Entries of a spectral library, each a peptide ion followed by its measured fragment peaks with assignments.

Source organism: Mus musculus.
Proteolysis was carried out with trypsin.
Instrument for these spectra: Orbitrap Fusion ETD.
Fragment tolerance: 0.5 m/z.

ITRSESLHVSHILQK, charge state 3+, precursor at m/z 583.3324
448.5 21
449.3 20
462.9 69 b(8) 2+
481.4 15 y(8) 2+
482.3 16
510.5 16
512.4 38 b(9) 2+
526.6 25
534.5 28
538.4 33
539.4 48
540.4 19
541.5 20
545.3 20
546.1 16
549.0 32
552.9 23
553.7 33
554.5 35
555.8 42 b(10) 2+
557.1 39
557.9 20
559.5 21
560.2 18
561.1 40
562.0 52
563.0 27
564.0 28
565.0 52
565.7 39
566.4 60
568.0 16
568.8 43
570.0 21
571.2 100
572.1 63
573.0 18
574.1 75
574.9 97
577.3 28
625.0 19
638.2 17 y(5)
639.4 25
675.2 17
680.7 27
681.5 27
689.1 31
717.0 52
717.8 19
725.4 56 y(6)
735.5 16
737.5 46 b(13) 2+
738.5 17
753.0 43
767.8 52 y(13) 2+
787.4 36 b(7)
788.5 35
793.5 20
801.6 59 b(14) 2+
802.6 48
810.5 20
824.5 29 y(7)
839.0 15
904.4 31
Posterior probability: 0.99